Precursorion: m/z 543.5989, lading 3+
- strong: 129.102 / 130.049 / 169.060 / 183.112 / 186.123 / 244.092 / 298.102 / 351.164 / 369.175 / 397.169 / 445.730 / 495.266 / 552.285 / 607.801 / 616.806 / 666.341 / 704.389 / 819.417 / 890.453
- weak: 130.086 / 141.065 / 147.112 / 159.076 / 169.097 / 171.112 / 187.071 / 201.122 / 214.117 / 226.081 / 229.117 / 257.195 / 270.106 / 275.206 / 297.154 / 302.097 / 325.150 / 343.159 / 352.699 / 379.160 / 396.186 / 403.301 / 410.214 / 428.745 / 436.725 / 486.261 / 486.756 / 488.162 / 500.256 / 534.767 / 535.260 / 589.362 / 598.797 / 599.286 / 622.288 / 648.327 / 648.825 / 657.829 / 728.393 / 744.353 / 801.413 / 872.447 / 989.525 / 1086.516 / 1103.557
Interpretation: (pyro)-EGEVENVADDADKKK
Certainty: 0.70
Alternative assignments: n/a
Assignments:
129.102  y1-H2O
130.086  y1-NH3
141.065  a2
147.112  y1
159.076  GE-CO internal
169.060  b2
171.112  VA internal
186.123  NV-CO internal
187.071  GE internal
201.122  EV-CO internal
214.117  NV internal
226.081  EN-H2O internal
229.117  EV internal
244.092  EN internal
257.195  y2-H2O
270.106  a3
275.206  y2
298.102  b3
302.097  ADD internal
325.150  VEN-H2O internal
343.159  VEN internal
352.699  y6 2+
369.175  a4
379.160  b4-H2O
397.169  b4
403.301  y3
410.214  y7 2+
436.725  y8-H2O 2+
445.730  y8 2+
486.261  y9-H2O 2+
495.266  y9 2+
552.285  y10 2+
589.362  y5
607.801  y11-H2O 2+
616.806  y11 2+
657.829  y12-NH3 2+
666.341  y12 2+
704.389  y6
801.413  y7-H2O
819.417  y7
872.447  y8-H2O
890.453  y8
989.525  y9
1103.557  y10

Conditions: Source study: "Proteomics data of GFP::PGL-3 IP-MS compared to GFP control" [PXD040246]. The sample comes from Caenorhabditis elegans. Sample conditions: material: embryos; treatment: heat stress (26 °C); extract: GFP-Trap immunoprecipitation. Enzymatic digestion was performed using trypsin. Instrument: Orbitrap Exploris 480 (fragmentation by HCD).